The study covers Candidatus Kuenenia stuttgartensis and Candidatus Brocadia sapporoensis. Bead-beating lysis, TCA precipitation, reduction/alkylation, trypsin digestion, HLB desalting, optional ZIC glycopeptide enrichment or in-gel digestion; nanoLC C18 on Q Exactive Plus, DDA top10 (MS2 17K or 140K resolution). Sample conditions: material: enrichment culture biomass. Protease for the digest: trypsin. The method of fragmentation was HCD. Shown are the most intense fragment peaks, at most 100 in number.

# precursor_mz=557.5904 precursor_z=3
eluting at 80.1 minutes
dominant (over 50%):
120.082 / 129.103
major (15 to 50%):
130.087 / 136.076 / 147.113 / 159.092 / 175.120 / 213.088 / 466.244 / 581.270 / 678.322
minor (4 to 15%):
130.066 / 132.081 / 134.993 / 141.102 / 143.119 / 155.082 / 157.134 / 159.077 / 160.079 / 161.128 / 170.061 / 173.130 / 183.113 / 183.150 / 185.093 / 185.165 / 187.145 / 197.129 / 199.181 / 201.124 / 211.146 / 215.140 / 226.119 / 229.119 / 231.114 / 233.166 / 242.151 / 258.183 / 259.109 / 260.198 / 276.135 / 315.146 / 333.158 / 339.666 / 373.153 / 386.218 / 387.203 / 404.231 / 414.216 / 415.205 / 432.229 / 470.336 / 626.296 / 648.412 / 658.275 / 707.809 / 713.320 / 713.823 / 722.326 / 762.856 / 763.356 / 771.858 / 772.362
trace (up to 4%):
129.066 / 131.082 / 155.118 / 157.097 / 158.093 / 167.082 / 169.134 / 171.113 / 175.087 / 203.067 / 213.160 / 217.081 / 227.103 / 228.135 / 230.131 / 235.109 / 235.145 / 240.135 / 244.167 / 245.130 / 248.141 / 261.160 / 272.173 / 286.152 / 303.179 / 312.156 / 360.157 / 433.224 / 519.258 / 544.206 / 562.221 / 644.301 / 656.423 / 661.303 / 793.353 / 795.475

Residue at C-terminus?
The residue is arginine (R).

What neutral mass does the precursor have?
Result 1669.749 Da; calc: (m/z − 1.00728) × 3.

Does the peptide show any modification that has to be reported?
No reportable modification.

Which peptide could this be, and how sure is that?
QFGVPDFSDPDYQR, secure

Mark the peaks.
{"F immonium": 120.082, "GV-CO internal": 129.103, "Y immonium": 136.076, "GV internal": 157.097, "y1-NH3": 158.093, "VP-CO internal": 169.134, "y1": 175.120, "PD-CO internal": 185.093, "VP internal": 197.129, "SD internal": 203.067, "PD internal": 213.088, "FS internal": 235.109, "a2": 248.141, "b2-NH3": 259.109, "b2": 276.135, "y2-NH3": 286.152, "y2": 303.179, "VPD internal": 312.156, "b3-H2O": 315.146, "b3": 333.158, "y5 2+": 339.666, "PDF internal": 360.157, "a4": 404.231, "b4-H2O": 414.216, "b4-NH3": 415.205, "b4": 432.229, "y3": 466.244, "PDFSD internal": 562.221, "y4": 581.270, "b6-H2O": 626.296, "b6": 644.301, "y5-NH3": 661.303, "y5": 678.322, "y13 2+": 771.858, "y13 2+ iso1": 772.362, "y6": 793.353}

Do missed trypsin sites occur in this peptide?
Zero.

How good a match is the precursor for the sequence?
The m/z should be 557.5864 in theory, so the error is +7.2 ppm.

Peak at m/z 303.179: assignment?
You are looking at y2 at m/z 303.179, which corresponds to the last 2 residues (QR), charge 1+.